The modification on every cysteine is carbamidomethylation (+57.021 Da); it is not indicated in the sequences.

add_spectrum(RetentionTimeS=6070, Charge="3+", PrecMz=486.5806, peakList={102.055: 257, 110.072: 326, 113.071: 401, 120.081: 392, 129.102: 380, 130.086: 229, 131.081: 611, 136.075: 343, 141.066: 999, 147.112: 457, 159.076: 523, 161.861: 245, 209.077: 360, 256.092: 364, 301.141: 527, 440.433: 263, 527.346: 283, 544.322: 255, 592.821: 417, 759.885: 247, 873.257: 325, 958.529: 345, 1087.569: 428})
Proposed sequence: GTDPEETILHAFK (90%)
Modifications: none | Precursor mass error: +0.1 ppm | Share of listed intensity explained: 64% | Bond coverage: 5 of 12 | Taxon: Mus musculus
Peaks accounted for: y1 +K = 147.112, y8 = 958.529, y9 +E = 1087.569, y10++ +P = 592.821, b2 +GT = 159.076, y1-H2O = 129.102, y1-NH3 = 130.086, b2-H2O = 141.066, b3-H2O = 256.092, a2 = 131.081, imm(E) = 102.055, imm(H) = 110.072, imm(F) = 120.081

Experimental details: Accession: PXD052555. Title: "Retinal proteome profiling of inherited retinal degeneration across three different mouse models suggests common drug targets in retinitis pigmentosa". Taxonomy: Mus musculus. The sample: material: retina; genotype: Pde6b rd10 homozygous; health: retinitis pigmentosa model; time: postnatal day 38; setting: dark rearing to postnatal day 28, then cyclic light rearing for 9 days; sex: female. Proteins were proteolysed with trypsin. Fragmentation was carried out by HCD, with Q Exactive as the instrument.